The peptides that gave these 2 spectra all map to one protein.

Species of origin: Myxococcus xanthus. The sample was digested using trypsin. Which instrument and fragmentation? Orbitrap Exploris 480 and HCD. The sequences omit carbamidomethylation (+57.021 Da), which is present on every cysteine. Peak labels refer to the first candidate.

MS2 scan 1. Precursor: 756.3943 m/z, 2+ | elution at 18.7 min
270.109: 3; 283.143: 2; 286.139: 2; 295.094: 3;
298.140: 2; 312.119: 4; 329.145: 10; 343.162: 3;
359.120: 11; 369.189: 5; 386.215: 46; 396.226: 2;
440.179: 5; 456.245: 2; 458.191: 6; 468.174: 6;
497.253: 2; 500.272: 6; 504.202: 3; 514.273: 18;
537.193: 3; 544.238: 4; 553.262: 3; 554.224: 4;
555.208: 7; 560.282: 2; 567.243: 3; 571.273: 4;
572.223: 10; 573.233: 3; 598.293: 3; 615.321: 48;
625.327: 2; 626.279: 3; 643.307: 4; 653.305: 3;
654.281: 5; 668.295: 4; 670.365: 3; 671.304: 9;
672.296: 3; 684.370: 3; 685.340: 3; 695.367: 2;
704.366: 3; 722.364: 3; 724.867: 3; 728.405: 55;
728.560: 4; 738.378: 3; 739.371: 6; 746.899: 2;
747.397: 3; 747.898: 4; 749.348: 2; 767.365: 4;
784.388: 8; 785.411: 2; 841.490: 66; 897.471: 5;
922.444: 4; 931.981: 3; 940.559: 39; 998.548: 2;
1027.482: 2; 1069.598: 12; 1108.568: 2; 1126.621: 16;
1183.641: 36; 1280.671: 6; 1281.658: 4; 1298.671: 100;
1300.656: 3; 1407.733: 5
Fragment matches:
ion	m/z
y3	386.22
y4	514.27
y5	615.32
y6	728.41
y7	841.49
y8	940.56
y9	1069.60
y10	1126.62
y11	1183.64
y12	1298.67
b3	329.15
b7	671.30
b8	784.39
b9	897.47
y3-NH3	369.19
y5-NH3	598.29
y12-H2O	1280.67
b3-NH3	312.12
b6-H2O	554.22
b6-NH3	555.21
b8-NH3	767.37
b11-H2O	1108.57
a7	643.31
int. GEV	286.14
int. GGEV	343.16
int. DGGE	359.12
Top hit: NVDGGEVLLTQPNR
Confidence: 99%
Runners-up: none

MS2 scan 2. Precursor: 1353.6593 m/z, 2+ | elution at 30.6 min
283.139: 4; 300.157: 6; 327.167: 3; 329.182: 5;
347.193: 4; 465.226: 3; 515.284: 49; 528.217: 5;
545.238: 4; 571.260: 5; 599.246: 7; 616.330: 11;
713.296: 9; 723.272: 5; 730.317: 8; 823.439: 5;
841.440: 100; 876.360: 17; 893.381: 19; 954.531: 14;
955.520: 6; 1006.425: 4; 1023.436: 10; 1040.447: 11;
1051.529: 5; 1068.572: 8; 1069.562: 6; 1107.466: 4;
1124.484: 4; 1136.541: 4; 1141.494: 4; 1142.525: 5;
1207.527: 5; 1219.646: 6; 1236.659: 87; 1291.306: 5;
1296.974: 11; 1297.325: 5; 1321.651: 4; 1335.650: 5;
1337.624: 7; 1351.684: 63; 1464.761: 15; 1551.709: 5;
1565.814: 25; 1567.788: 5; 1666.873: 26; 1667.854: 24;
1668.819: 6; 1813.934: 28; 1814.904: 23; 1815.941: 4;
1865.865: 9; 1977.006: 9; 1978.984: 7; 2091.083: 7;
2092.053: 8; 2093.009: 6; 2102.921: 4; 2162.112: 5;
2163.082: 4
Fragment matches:
ion	m/z
y3	347.19
y5	515.28
y6	616.33
y8	841.44
y9	954.53
y10	1068.57
y12	1236.66
y13	1351.68
y14	1464.76
y15	1565.81
y16	1666.87
y17	1813.93
y18	1977.01
y20	2162.11
b3	300.16
b5	545.24
b7	730.32
b8	893.38
b9	1040.45
b10	1141.49
b17	1865.87
y3-H2O	329.18
y8-H2O	823.44
y10-NH3	1051.53
y12-NH3	1219.65
b5-NH3	528.22
b6-NH3	599.25
b7-NH3	713.30
b8-NH3	876.36
b9-NH3	1023.44
b10-NH3	1124.48
b12-H2O	1337.62
int. PAN	283.14
int. PQT	327.17
Top hit: AVEMNANYFTTIDPANLPQTPAEAK
Confidence: 99%
Runners-up: none

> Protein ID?
2',3'-cyclic-nucleotide 2'-phosphodiesterase (MXAN_6266, Q1CYX8).

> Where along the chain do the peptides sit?
NVDGGEVLLTQPNR (290-303), AVEMNANYFTTIDPANLPQTPAEAK (449-473).

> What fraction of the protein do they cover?
39 of 602 residues (6%).